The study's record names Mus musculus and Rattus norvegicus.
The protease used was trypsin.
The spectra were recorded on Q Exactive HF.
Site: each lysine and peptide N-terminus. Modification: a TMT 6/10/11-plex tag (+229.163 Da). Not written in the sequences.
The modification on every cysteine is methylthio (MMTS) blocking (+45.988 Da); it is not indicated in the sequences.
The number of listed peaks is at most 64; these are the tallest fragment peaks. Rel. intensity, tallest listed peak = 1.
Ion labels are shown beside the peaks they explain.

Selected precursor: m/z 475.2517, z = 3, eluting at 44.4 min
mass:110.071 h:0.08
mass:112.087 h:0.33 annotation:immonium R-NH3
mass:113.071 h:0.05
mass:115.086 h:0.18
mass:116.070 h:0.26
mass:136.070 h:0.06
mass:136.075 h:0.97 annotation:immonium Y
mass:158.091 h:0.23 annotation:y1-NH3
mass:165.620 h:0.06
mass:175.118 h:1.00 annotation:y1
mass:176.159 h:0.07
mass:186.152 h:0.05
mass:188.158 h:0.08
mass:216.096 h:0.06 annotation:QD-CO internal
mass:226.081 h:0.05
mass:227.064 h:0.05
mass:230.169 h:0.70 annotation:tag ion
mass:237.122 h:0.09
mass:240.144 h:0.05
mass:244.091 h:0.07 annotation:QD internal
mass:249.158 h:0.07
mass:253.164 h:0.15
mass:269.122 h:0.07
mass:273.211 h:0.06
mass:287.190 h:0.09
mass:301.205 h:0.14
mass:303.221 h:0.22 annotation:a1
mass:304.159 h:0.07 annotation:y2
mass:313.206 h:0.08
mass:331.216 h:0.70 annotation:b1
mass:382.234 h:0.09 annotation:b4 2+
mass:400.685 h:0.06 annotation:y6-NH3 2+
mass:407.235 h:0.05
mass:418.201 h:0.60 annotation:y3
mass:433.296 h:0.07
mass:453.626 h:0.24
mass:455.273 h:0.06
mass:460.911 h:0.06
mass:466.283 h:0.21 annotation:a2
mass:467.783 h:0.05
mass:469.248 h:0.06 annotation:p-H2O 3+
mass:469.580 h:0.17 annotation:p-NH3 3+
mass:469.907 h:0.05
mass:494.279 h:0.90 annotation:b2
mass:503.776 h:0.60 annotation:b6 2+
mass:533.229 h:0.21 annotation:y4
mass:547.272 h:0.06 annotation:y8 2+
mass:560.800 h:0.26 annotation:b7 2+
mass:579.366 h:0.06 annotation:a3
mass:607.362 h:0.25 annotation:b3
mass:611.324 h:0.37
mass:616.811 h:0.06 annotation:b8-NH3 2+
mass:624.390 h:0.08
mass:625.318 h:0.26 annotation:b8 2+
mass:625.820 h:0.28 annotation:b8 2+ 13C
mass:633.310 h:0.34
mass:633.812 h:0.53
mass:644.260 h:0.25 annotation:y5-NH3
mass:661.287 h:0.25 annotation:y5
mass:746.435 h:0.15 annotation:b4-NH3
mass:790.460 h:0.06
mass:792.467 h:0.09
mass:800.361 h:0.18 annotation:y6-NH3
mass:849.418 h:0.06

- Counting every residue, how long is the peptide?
  The peptide is 9 residues long.

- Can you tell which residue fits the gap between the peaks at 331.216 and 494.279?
  The gap is 163.063, which matches tyrosine (Y), residue mass 163.063.

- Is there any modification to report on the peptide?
  No, none.

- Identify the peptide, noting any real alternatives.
  TYIRQDNER (confidence 0.99)

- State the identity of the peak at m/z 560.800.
  That peak, m/z 560.800, is b7 2+: the first 7 residues (TYIRQDN), charge 2+.

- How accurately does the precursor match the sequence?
  Computed m/z 475.2546, giving -6.0 ppm error.

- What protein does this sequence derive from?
  Major vault protein (Mvp, Q9EQK5, Mus musculus), residues 34 to 42; number of other genes with the same peptide: 1.

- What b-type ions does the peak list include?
  b1, b2, b3, b4, b6, b7 and b8.